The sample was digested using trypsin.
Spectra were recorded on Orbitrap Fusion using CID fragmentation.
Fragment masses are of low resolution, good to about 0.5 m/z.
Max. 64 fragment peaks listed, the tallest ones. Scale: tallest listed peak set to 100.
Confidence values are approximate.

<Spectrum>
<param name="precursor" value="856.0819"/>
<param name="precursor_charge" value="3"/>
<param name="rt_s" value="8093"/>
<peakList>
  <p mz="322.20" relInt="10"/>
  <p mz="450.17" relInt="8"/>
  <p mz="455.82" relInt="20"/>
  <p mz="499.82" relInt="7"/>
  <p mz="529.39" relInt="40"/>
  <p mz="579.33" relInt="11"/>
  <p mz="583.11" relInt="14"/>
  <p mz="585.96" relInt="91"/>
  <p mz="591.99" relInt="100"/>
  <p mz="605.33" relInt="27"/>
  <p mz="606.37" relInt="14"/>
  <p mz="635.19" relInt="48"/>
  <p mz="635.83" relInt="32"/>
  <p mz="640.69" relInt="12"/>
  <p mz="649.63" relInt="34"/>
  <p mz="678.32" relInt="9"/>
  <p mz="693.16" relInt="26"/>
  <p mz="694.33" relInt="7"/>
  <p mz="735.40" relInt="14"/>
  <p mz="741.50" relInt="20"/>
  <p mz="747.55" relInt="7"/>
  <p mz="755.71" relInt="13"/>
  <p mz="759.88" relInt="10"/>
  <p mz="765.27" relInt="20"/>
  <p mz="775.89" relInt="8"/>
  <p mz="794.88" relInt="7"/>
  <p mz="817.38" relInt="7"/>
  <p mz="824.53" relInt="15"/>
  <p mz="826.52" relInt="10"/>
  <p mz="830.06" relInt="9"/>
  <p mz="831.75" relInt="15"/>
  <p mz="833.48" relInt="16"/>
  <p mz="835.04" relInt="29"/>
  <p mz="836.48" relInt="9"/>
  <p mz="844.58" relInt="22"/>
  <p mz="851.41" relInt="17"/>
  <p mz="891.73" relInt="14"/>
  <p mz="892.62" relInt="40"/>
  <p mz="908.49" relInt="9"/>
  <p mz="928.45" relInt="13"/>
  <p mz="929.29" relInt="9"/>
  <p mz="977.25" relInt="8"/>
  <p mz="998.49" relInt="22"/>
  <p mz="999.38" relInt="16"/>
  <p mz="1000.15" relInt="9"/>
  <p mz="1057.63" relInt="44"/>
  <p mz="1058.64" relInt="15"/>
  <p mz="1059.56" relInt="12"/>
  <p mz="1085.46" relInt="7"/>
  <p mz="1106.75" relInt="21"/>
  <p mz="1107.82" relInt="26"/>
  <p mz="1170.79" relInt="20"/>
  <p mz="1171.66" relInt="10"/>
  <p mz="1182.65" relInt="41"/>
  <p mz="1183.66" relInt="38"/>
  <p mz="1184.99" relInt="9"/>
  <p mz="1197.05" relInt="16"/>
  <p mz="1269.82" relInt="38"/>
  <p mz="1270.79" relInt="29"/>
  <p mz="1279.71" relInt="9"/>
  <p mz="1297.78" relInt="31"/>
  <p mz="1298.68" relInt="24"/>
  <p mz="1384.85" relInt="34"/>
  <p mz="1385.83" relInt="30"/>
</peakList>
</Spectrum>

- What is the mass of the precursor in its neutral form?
  By the relation M = (m/z − 1.00728) × 3, M is 2565.224 Da.

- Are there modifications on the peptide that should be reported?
  Yes, record a TMT 6/10/11-plex tag on the N-terminus.

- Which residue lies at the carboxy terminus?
  R, arginine.

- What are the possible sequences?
  [TMT6plex]-YDVASYELVDPSFGTNEQFR
Match confidence: 99%

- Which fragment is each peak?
  322.20 (y2); 450.17 (y3); 499.82 (y8++); 529.39 (b7++); 579.33 (y4); 583.11 (y10-H2O++); 585.96 (b8++); 591.99 (y10++); 649.63 (y11++); 678.32 (b4); 693.16 (b10++); 741.50 (b11++); 747.55 (b5-H2O); 755.71 (y13++); 775.89 (b12-H2O++); 833.48 (y7-H2O); 851.41 (y7); 928.45 (b6); 929.29 (b6 13C); 998.49 (y8); 999.38 (y8 13C); 1057.63 (b7); 1058.64 (b7 13C); 1085.46 (y9); 1170.79 (b8); 1171.66 (b8 13C); 1182.65 (y10); 1183.66 (y10 13C); 1197.05 (b19++); 1269.82 (b9); 1270.79 (b9 13C); 1297.78 (y11); 1298.68 (y11 13C); 1384.85 (b10); 1385.83 (b10 13C)

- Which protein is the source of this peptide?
  Neopullulanase 2 (PAPYR_9306, A0ABQ8UE99), residues 286 to 305.